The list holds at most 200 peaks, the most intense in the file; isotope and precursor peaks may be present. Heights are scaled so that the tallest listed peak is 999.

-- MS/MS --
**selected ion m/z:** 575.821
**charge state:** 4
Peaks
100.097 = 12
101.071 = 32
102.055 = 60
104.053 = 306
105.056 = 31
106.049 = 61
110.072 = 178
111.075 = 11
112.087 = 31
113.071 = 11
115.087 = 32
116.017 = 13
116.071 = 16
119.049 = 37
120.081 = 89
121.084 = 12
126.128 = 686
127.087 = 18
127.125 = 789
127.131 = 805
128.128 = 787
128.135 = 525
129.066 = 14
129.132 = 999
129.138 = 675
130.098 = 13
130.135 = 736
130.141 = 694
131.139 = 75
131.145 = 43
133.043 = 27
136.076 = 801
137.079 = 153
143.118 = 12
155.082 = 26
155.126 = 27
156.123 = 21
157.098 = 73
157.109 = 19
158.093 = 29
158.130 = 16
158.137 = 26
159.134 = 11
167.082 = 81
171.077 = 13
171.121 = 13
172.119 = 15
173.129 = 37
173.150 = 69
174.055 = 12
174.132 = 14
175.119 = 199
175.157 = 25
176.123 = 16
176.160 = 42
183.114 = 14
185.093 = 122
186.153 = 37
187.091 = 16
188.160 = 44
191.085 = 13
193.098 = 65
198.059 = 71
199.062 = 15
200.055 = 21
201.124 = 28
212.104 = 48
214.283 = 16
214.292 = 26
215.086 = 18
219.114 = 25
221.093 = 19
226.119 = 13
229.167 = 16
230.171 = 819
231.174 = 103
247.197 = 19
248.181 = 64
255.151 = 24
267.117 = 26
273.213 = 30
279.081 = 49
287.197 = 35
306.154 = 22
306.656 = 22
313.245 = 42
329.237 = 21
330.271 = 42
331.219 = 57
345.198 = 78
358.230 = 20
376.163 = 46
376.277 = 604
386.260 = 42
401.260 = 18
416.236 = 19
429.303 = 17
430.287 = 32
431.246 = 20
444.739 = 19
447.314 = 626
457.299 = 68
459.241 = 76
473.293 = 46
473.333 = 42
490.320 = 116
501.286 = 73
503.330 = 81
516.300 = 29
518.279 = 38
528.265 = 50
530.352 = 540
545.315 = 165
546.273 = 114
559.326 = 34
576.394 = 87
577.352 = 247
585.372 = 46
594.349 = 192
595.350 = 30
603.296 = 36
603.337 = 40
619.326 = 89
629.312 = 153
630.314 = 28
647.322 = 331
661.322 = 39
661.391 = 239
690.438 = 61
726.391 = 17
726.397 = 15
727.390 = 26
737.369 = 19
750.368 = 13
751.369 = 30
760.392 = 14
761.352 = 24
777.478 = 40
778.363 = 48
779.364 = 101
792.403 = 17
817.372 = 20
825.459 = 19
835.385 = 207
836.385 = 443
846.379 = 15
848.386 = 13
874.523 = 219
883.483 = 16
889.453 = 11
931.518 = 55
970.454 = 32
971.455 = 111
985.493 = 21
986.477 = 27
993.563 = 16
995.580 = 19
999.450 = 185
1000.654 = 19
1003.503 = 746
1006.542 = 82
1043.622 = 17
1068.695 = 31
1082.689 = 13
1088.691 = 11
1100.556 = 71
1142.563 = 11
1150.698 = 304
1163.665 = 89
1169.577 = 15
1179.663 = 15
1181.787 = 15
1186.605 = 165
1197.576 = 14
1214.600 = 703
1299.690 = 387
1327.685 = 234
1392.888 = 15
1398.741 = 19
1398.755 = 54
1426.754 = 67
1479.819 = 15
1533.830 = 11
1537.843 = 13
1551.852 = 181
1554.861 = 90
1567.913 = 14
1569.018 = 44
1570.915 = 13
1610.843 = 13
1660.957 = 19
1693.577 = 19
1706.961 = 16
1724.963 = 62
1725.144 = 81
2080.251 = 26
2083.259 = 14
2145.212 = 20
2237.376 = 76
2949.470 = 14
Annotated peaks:
y_1 +K[+229.1629] 376.277
y_2 +N 490.320
y_4 +IS 690.438
y_6 +PS 874.523
b_2 +[+229.1629]-GA 358.230
b_5 +SGT 603.337
b_7(2+) +RE 444.739
b_8 +D 1003.503
b_9 +P 1100.556
b_10 +N 1214.600
b_11 +L 1327.685
b_12 +V 1426.754
b_14 +PS 1610.843
y_2-NH3 473.293
b_8-H2O 985.493
b_8-NH3 986.477
b_10-NH3 1197.576
a_10 1186.605
a_11 1299.690
a_12 1398.755
E immonium 102.055
R-NH3 immonium 112.087
whole tag 230.171
tag reporter 126.128
tag reporter 127.125
tag reporter 127.131
tag reporter 128.128
tag reporter 128.135
tag reporter 129.132
tag reporter 129.138
tag reporter 130.135
tag reporter 130.141
tag reporter 131.139
tag reporter 131.145
whole tag isotope 231.174
Shortlist:
1. [+229.1629]-GASGTREDPNLVPSISNK[+229.1629]: confident, 99%
PTMs: a TMT 6/10/11-plex tag on the N-terminus and a TMT 6/10/11-plex tag on K18 | Formula: C92[13C]8H168N26[15N]2O33 | Theoretical neutral mass: 2299.2538 Da | Explained intensity: 52% | Backbone bonds with an ion: 11 of 17 | Taxon: Homo sapiens | Measured neutral mass: 2299.255 Da

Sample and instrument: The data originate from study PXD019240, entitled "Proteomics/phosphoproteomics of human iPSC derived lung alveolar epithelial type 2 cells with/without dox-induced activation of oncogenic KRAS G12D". The sample is from Homo sapiens. Experimental condition: strain: iPSC line with NKX2-1 GFP and SFTPC tdTomato reporters; material: iPSC-derived alveolar epithelial type 2 cells; genotype: doxycycline-inducible KRAS G12D in AAVS1; extract: whole proteome; tmt mix: doxycycline vs vehicle. The protein sample was treated with trypsin for digestion. Instrument | Q Exactive HF-X. These are deconvoluted peaks, so an ion of higher charge, the precursor included, can appear at its 1+ m/z.